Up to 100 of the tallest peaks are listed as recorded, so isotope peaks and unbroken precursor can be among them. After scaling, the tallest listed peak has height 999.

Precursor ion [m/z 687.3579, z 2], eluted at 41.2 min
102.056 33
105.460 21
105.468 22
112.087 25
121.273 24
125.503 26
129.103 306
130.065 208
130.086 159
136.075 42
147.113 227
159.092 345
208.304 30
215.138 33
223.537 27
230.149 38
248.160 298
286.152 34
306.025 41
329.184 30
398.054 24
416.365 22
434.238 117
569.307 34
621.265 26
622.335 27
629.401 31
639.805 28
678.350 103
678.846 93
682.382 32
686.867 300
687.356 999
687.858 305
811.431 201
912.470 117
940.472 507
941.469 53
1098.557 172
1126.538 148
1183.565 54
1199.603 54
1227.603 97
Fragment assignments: prec²⁺ 687.356 | b8 940.472 | imm W 159.092 | y1-H2O 129.103 | prec²⁺ 13C 687.858 | y2 248.160 | y1 147.113 | b7 811.431 | a9 1098.557 | y1-NH3 130.086 | b9 1126.538 | y3 434.238 | prec-H2O²⁺ 678.350 | b10 1227.603 | prec-H2O²⁺ 13C 678.846 | y10-H2O 1199.603 | b8 13C 941.469 | y2-H2O 230.149 | b2 286.152 | b5 569.307 | imm E 102.056 | b6 682.382 | imm R-NH3 112.087
Hits:
1. REPVSLEEWTK [very high]
Mods: none
Precursor mass error: +1.9 ppm
Bond coverage: 7 of 10
From protein: TBC1 domain family member 15 (TBC1D15, Q8TC07)
Residues: 314-324
Taxon: Homo sapiens
Precursor neutral mass: 1372.701 Da
Order taken from the database: R1-E2, P3-S5

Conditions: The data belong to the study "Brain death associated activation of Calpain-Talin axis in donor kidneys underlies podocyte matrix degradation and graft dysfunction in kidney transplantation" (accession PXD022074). In terms of species, the sample is from Homo sapiens. Experimental condition: run type: fraction series; material: kidney cortex biopsy, pooled; fraction: gel slice 10. Enzyme: trypsin. Mass spectrometer used: Q Exactive HF.